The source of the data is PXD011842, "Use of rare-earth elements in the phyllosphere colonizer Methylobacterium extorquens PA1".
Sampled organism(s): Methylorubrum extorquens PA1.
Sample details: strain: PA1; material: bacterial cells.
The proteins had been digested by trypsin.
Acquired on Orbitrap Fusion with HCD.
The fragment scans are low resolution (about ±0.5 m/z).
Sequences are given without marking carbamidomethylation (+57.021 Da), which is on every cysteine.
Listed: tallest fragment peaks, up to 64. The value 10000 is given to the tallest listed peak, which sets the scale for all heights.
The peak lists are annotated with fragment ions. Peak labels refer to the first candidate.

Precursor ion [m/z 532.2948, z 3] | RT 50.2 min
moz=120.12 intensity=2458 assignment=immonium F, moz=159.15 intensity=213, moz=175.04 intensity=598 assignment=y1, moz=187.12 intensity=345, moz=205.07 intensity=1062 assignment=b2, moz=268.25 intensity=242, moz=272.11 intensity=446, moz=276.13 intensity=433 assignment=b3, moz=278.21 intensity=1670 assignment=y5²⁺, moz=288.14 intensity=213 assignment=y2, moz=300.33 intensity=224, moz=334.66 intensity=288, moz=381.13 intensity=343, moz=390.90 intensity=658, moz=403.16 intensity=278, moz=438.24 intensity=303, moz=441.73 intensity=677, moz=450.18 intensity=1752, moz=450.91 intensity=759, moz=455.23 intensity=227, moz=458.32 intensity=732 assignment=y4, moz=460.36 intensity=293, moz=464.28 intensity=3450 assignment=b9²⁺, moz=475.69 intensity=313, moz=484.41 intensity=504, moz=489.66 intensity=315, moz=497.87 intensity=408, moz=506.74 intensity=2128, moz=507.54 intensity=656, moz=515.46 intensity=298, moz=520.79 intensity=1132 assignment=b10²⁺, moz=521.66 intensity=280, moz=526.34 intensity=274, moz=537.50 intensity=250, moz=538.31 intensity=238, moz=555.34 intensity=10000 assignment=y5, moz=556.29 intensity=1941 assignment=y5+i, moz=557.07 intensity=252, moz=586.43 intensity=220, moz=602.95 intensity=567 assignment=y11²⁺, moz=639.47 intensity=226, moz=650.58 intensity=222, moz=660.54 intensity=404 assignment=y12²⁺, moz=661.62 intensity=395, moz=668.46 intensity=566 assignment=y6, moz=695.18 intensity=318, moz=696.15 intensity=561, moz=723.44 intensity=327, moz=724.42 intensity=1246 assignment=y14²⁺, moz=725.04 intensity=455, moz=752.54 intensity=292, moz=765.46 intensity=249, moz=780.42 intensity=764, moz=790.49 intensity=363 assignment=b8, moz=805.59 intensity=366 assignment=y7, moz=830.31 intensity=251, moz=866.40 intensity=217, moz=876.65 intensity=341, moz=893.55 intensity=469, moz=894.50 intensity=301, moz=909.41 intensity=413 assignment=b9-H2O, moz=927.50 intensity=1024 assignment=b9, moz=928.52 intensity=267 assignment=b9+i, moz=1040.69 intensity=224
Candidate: FGADKVGDHLPGLIR
Probability correct: 0.99
Modified residues: none
Precursor mass error: -0.1 ppm
Share of listed intensity explained: 61%
Backbone bonds with an ion: 10 of 14
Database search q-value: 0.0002
Stretches of unproven order: K5-D8, G12-L13